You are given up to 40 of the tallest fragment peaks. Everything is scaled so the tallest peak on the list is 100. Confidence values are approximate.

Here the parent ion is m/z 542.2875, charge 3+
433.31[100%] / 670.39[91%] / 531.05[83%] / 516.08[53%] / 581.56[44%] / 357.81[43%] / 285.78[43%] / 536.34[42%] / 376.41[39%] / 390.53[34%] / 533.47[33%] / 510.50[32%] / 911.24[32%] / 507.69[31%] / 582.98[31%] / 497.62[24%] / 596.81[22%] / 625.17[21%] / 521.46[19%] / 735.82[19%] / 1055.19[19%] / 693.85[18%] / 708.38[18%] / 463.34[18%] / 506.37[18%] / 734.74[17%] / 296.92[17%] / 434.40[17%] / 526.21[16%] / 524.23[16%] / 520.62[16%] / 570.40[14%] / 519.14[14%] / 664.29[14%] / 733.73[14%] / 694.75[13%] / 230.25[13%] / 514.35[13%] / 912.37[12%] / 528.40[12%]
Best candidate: [TMT6plex]-FGFSQDSGHGK[TMT6plex]
Assignment confidence: 99%
Other possibilities: -
Modified residues: a TMT 6/10/11-plex tag on the N-terminus and a TMT 6/10/11-plex tag on K11
Molecular formula: C67[13C]8H111N17[15N]2O21
Cleavages seen: 5 of 10
Observed mass: 1623.841 Da
Order not shown by the fragments: F1-F3, S4-D6, S7-G8
Peak assignments:
433.31	y2
581.56	b3
357.81	y5(2+)
285.78	y3(2+)
536.34	precursor-H2O(3+)
376.41	y1
625.17	y10(2+) or b10(2+)
570.40	y3
528.40	b8(2+)

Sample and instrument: The biological source of the sample is Homo sapiens. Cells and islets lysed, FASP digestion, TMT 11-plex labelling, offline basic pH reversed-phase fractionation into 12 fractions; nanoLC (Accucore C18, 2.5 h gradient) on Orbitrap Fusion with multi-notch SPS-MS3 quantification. Sample conditions: run type: fraction series; material: hiPSC-derived pancreatic endocrine cells and adult pancreatic islets (mixed in TMT pool); extract: basic pH reversed-phase peptide fraction. For digestion, trypsin was used. Precursors were fragmented using CID; instrument: Orbitrap Fusion. Low-resolution MS/MS; allow 0.5 m/z on fragment masses.